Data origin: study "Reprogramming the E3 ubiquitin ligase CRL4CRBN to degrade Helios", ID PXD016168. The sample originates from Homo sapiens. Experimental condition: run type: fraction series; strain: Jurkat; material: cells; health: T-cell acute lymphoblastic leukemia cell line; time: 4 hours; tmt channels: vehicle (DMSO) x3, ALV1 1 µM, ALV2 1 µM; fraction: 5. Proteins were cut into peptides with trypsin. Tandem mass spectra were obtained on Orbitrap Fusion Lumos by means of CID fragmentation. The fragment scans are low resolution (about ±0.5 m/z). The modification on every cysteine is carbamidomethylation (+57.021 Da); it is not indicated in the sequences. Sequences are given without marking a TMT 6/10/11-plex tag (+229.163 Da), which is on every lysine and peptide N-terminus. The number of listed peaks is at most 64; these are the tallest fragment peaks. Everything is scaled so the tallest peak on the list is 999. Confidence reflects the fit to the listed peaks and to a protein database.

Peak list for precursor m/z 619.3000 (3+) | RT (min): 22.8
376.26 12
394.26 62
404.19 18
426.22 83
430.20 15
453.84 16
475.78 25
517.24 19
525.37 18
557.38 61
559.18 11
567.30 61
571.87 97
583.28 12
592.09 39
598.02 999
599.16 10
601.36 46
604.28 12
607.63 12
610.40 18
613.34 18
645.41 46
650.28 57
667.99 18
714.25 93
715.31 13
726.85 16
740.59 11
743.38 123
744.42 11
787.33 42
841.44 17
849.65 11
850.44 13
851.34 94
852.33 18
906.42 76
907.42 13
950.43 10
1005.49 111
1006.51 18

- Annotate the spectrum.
  m/z 567.30: y(4)
m/z 714.25: y(5)
m/z 851.34: y(6)
m/z 426.22: y(6)^2+
m/z 475.78: y(7)^2+
m/z 557.38: y(8)^2+
m/z 743.38: b(5)
m/z 906.42: b(6)
m/z 1005.49: b(7)
m/z 571.87: b(8)^2+
m/z 645.41: b(9)^2+
m/z 715.31: y(5) isotope
m/z 744.42: b(5) isotope
m/z 852.33: y(6) isotope
m/z 907.42: b(6) isotope
m/z 1006.51: b(7) isotope

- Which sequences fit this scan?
  AESPEYVHM[Oxidation]YTQR [99%]

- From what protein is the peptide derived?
  Serine protease FAM111A (FAM111A, Q96PZ2), residues 506 to 518.

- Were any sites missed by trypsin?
  None were missed.

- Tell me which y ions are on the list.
  y4, y5, y6, y7 and y8.

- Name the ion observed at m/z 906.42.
  m/z 906.42 is assigned as b(6), that is, the first 6 residues (AESPEY), charge 1+.